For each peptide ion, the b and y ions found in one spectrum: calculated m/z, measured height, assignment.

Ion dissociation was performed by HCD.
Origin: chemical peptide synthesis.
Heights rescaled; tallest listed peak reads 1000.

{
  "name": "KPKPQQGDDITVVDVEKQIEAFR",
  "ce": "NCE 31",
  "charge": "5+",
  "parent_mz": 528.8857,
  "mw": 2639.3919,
  "ions": [[175.119, 82, "y1"], [226.155, 97, "b2"], [318.179, 10, "y5++"], [322.187, 48, "y2"], [382.208, 25, "y6++"], [393.224, 183, "y3"], [403.547, 19, "b11+++"], [445.242, 38, "y11+++"], [446.256, 150, "y7++"], [510.777, 198, "y8++"], [522.267, 224, "y4"], [554.293, 143, "b10++"], [560.311, 300, "y9++"], [604.817, 416, "b11++"], [617.825, 1000, "y10++"], [635.351, 228, "y5"], [645.334, 110, "y17+++"], [654.351, 190, "b12++"], [667.359, 820, "y11++"], [669.357, 19, "b18+++"], [716.893, 50, "y12++"], [761.399, 24, "b14++"], [763.410, 245, "y6"], [891.505, 103, "y7"], [1020.547, 73, "y8"], [1208.627, 22, "b11"]]
}

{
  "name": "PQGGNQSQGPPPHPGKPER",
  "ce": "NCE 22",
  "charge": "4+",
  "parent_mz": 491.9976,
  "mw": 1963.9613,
  "ions": [[175.119, 29, "y1"], [338.854, 89, "y9+++"], [340.162, 371, "b4"], [342.195, 114, "y6++"], [371.205, 126, "y10+++"], [401.214, 72, "y3"], [432.898, 71, "y12+++"], [454.204, 39, "b5"], [459.251, 79, "y8++"], [507.778, 741, "y9++"], [556.304, 496, "y10++"], [582.263, 138, "b6"], [584.815, 1000, "y11++"], [648.844, 213, "y12++"], [683.383, 82, "y6"], [692.360, 76, "y13++"]]
}

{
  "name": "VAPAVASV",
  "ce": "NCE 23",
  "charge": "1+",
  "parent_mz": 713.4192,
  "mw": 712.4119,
  "ions": [[171.113, 5, "b2"], [205.118, 10, "y2"], [268.166, 137, "b3"], [276.155, 3, "y3"], [339.203, 271, "b4"], [375.224, 40, "y4"], [438.271, 460, "b5"], [446.261, 3, "y5"], [509.308, 503, "b6"], [543.314, 1000, "y6"], [596.340, 199, "b7"], [614.351, 25, "y7"]]
}

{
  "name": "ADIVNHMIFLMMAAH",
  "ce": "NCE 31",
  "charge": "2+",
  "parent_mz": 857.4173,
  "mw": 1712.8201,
  "ions": [[156.077, 1000, "y1"], [187.071, 24, "b2"], [227.114, 321, "y2"], [298.151, 158, "y3"], [300.155, 215, "b3"], [399.224, 61, "b4"], [429.191, 127, "y4"], [513.267, 43, "b5"], [560.232, 85, "y5"], [577.805, 34, "b10++"], [601.288, 50, "y10++"], [643.325, 52, "b11++"], [650.326, 153, "b6"], [658.309, 39, "y11++"], [673.316, 46, "y6"], [707.843, 23, "y12++"], [708.845, 20, "b12++"], [764.385, 70, "y13++"], [781.366, 174, "b7"], [820.384, 97, "y7"], [894.450, 144, "b8"], [933.469, 85, "y8"], [1041.519, 120, "b9"], [1064.509, 90, "y9"], [1154.603, 153, "b10"], [1201.568, 68, "y10"], [1285.643, 104, "b11"], [1315.611, 46, "y11"], [1416.684, 42, "b12"], [1487.721, 31, "b13"], [1558.758, 35, "b14"]]
}

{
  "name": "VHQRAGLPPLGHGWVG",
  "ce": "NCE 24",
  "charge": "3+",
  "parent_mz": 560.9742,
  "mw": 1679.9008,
  "ions": [[175.108, 126, "y2"], [237.135, 259, "b2"], [261.151, 20, "b4++"], [296.669, 17, "b5++"], [325.180, 95, "b6++"], [361.187, 30, "y3"], [365.193, 18, "b3"], [381.722, 786, "b7++"], [411.716, 23, "y8++"], [418.208, 19, "y4"], [430.248, 430, "b8++"], [460.243, 1000, "y9++"], [478.775, 26, "b9++"], [521.294, 20, "b4"], [535.317, 36, "b10++"], [563.828, 38, "b11++"], [632.357, 110, "b12++"], [649.353, 52, "b6"], [658.865, 28, "y13++"], [660.868, 293, "b13++"], [722.894, 378, "y14++"], [753.907, 223, "b14++"], [762.437, 920, "b7"], [791.423, 60, "y15++"], [803.442, 70, "b15++"], [822.426, 297, "y8"], [919.478, 270, "y9"], [1032.562, 15, "y10"], [1126.648, 18, "b11"]]
}

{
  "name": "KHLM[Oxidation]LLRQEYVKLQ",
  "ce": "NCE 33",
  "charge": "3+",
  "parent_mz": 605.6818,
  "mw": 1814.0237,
  "ions": [[147.076, 1000, "y1"], [260.160, 310, "y2"], [266.161, 154, "b2"], [379.245, 53, "b3"], [388.255, 143, "y3"], [454.779, 16, "b7++"], [487.324, 15, "y4"], [532.298, 35, "y8++"], [583.329, 73, "b9++"], [588.840, 17, "y9++"], [645.382, 33, "y10++"], [664.861, 176, "b10++"], [714.395, 254, "b11++"], [718.900, 51, "y11++"], [775.442, 135, "y12++"], [778.443, 84, "b12++"], [834.985, 57, "b13++"], [843.972, 80, "y13++"]]
}

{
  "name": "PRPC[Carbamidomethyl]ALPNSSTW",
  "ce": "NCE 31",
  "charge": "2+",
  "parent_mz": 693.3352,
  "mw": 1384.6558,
  "ions": [[205.097, 293, "y1"], [254.161, 233, "b2"], [306.145, 293, "y2"], [348.187, 14, "b6++"], [393.177, 17, "y3"], [396.713, 51, "b7++"], [453.734, 72, "b8++"], [497.250, 84, "b9++"], [511.245, 34, "b4"], [540.766, 33, "b10++"], [582.282, 173, "b5"], [591.290, 35, "b11++"], [691.305, 496, "y6"], [695.366, 1000, "b6"], [792.419, 12, "b7"], [804.389, 14, "y7"], [906.461, 131, "b8"], [993.493, 72, "b9"], [1080.526, 118, "b10"], [1132.509, 53, "y10"], [1181.573, 58, "b11"]]
}

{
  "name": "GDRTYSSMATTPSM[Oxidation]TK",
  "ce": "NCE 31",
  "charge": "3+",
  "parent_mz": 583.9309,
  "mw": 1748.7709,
  "ions": [[147.113, 94, "y1"], [248.160, 38, "y2"], [290.144, 141, "y5++"], [340.668, 64, "y6++"], [395.196, 36, "y3"], [449.690, 36, "b8++"], [482.228, 84, "y4"], [535.732, 32, "b10++"], [579.281, 1000, "y5"], [593.268, 60, "b5"], [680.328, 369, "y6"], [767.332, 382, "b7"], [781.376, 285, "y7"], [852.413, 139, "y8"], [898.372, 368, "b8"], [969.409, 246, "b9"], [1070.457, 77, "b10"]]
}

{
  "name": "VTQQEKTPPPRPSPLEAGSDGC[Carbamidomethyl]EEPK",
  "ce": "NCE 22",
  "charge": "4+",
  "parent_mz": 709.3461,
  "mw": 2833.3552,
  "ions": [[147.113, 17, "y1"], [187.108, 6, "y3++"], [201.123, 43, "b2"], [244.166, 293, "y2"], [329.182, 5, "b3"], [331.644, 21, "y5++"], [360.155, 25, "y6++"], [373.208, 53, "y3"], [408.217, 59, "b7++"], [417.669, 78, "y7++"], [456.743, 43, "b8++"], [457.241, 40, "b4"], [461.185, 188, "y8++"], [482.928, 16, "b13+++"], [489.695, 251, "y9++"], [502.251, 53, "y4"], [505.269, 39, "b9++"], [515.279, 54, "b14+++"], [525.214, 343, "y10++"], [552.974, 71, "b15+++"], [586.283, 31, "b5"], [589.735, 66, "y11++"], [595.988, 493, "b16+++"], [619.667, 248, "b17+++"], [631.846, 32, "b11++"], [638.674, 258, "b18+++"], [662.281, 79, "y5"], [667.685, 94, "b19+++"], [673.986, 113, "y19+++"], [706.027, 51, "b20+++"], [714.378, 28, "b6"], [719.303, 351, "y6"], [723.889, 152, "b13++"], [725.034, 31, "b21+++"], [778.378, 10, "b22+++"], [815.426, 129, "b7"], [821.392, 33, "b23+++"], [828.957, 456, "b15++"], [834.330, 301, "y7"], [864.406, 44, "b24+++"], [878.754, 37, "y24+++"], [893.478, 1000, "b16++"], [912.436, 34, "y25+++"], [913.423, 34, "y17++"], [921.362, 243, "y8"], [928.997, 250, "b17++"], [957.508, 177, "b18++"], [961.949, 32, "y18++"], [978.383, 394, "y9"], [1001.024, 44, "b19++"], [1010.476, 27, "y19++"], [1049.420, 139, "y10"], [1058.537, 23, "b20++"], [1087.048, 19, "b21++"], [1167.063, 11, "b22++"], [1178.463, 29, "y11"]]
}